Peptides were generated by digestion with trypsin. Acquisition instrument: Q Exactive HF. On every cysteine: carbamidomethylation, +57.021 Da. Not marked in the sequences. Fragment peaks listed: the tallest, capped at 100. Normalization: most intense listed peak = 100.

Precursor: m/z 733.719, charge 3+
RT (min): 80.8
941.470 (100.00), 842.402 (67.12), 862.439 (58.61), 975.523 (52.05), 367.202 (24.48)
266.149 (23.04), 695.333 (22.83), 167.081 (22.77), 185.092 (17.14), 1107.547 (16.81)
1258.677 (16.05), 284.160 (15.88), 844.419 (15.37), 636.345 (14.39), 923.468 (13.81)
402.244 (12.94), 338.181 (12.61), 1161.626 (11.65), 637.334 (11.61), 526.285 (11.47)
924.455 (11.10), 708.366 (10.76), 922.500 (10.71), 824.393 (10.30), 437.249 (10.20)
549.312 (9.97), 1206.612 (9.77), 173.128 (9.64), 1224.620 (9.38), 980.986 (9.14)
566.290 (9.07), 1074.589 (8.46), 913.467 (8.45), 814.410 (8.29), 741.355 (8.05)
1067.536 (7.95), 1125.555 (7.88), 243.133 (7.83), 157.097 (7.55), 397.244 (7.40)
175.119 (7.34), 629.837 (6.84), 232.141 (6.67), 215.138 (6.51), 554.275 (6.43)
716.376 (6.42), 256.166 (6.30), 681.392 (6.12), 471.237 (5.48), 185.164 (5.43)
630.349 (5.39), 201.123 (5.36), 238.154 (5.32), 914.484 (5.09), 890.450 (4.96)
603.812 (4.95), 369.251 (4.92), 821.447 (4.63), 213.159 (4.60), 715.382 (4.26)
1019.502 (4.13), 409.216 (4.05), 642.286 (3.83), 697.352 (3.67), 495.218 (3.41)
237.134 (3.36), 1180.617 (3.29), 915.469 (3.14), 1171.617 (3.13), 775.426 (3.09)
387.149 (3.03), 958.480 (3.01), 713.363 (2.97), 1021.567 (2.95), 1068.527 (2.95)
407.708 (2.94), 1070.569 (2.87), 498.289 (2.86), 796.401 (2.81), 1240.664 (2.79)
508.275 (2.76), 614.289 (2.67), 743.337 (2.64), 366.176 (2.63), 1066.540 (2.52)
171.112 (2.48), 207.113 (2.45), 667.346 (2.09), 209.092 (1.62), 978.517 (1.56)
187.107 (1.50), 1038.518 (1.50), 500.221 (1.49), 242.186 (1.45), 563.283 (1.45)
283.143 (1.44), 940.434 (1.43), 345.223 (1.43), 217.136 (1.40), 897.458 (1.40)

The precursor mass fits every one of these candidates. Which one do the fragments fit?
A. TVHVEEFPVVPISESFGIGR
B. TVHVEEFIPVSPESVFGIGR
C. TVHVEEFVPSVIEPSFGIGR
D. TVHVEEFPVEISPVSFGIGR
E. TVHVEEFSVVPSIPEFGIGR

C

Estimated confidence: confident
Peaks accounted for: internal-PS-CO at 157.097; internal-PS-H2O at 167.081; internal-GI at 171.112; a2+ at 173.128; y1+ at 175.119; internal-PS at 185.092; internal-VI-CO at 185.164; internal-SV at 187.107; b2+ at 201.123; internal-VI at 213.159; internal-IE-CO at 215.138; y2+ at 232.141; internal-VH at 237.134; internal-IE at 243.133; internal-VPS-H2O at 266.149; internal-VPS at 284.160; b3+ at 338.181; y3+ at 345.223; internal-HVE at 366.176; y7++ at 367.202; internal-PSVI at 397.244; y4+ at 402.244; b4+ at 437.249; b8++ at 471.237; internal-HVEE at 495.218; internal-PSVIE at 526.285; y5+ at 549.312; b10-H2O++ at 554.275; b10++ at 563.283; b5+ at 566.290; b11-H2O++ at 603.812; y12++ at 629.837; y6+ at 636.345; b6+ at 695.333; y7-H2O+ at 715.382; y7-NH3+ at 716.376; a7+ at 814.410; b7-H2O+ at 824.393; b7+ at 842.402; y8+ at 862.439; b16-H2O++ at 890.450; b8+ at 941.470; y9+ at 975.523; b9+ at 1038.518; y10+ at 1074.589; b10-H2O+ at 1107.547; b10+ at 1125.555; y11+ at 1161.626; b11-H2O+ at 1206.612; b11+ at 1224.620; y12-H2O+ at 1240.664; y12+ at 1258.677
Probable co-eluting peptide: KVQEPVPSSDLVTLAIDYAR [z=3] - y3+ at 409.216; b6+ at 681.392; y6+ at 708.366; y7+ at 821.447; y8+ at 922.500; y9+ at 1021.567; b10+ at 1067.536; b11+ at 1180.617